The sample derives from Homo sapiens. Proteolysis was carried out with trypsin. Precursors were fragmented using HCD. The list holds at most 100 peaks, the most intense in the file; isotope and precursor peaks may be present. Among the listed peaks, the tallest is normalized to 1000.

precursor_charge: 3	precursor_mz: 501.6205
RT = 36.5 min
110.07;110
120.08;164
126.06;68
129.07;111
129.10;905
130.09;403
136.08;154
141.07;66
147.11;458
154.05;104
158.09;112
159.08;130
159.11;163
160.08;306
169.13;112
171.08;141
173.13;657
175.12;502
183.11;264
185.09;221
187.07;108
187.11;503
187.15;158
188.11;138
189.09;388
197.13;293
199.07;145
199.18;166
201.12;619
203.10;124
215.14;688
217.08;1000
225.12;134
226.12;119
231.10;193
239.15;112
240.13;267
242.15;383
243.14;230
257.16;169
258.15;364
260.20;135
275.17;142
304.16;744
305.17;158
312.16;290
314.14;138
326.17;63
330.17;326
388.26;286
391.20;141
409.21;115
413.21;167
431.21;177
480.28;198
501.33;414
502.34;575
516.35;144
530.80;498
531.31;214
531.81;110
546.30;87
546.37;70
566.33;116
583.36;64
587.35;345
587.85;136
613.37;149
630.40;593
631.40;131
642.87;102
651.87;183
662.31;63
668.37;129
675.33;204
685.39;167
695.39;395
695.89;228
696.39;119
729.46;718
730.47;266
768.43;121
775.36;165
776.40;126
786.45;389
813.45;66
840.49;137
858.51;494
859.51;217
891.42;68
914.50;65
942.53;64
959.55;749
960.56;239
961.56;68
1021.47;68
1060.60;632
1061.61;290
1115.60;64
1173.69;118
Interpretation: ISELTTEVNKLQK - high, 99%
Monoisotopic mass: 1501.8352 Da
Error: +3.0 ppm
Protein match: Intraflagellar transport protein 74 homolog (IFT74, Q96LB3)
Residues: 105-117
Taxon: Homo sapiens
Neutral mass: 1501.840 Da
Residues the ladder does not order: none
Fragment matches:
ion	m/z
y(1)	147.11
y(2)	275.17
y(3)	388.26
y(4)	516.35
y(5)	630.40
y(6)	729.46
y(7)	858.51
y(8)	959.55
y(8)²⁺	480.28
y(9)	1060.60
y(9)²⁺	530.80
y(10)	1173.69
y(10)²⁺	587.35
y(11)²⁺	651.87
y(12)²⁺	695.39
b(2)	201.12
b(3)	330.17
b(10)	1115.60
y(1)-H2O	129.10
y(1)-NH3	130.09
y(2)-H2O	257.16
y(2)-NH3	258.15
y(5)-NH3	613.37
y(7)-H2O	840.49
y(8)-NH3	942.53
y(11)-H2O²⁺	642.87
b(2)-H2O	183.11
b(3)-H2O	312.16
a(2)	173.13
internal TT-H2O	185.09
internal LT-CO	187.15
internal SE-CO	189.09
internal LT-H2O	197.13
internal SE-H2O	199.07
internal TT	203.10
internal LT	215.14
internal SE	217.08
internal EL-H2O	225.12
internal TE	231.10
internal LQ	242.15
internal EL	243.14
internal SELT	431.21
y(9)²⁺ iso1	531.31
y(10)²⁺ iso1	587.85
y(5) iso1	631.40
y(12)²⁺ iso1	695.89
y(6) iso1	730.47
y(7) iso1	859.51
y(8) iso1	960.56
y(8) iso2	961.56
y(9) iso1	1061.61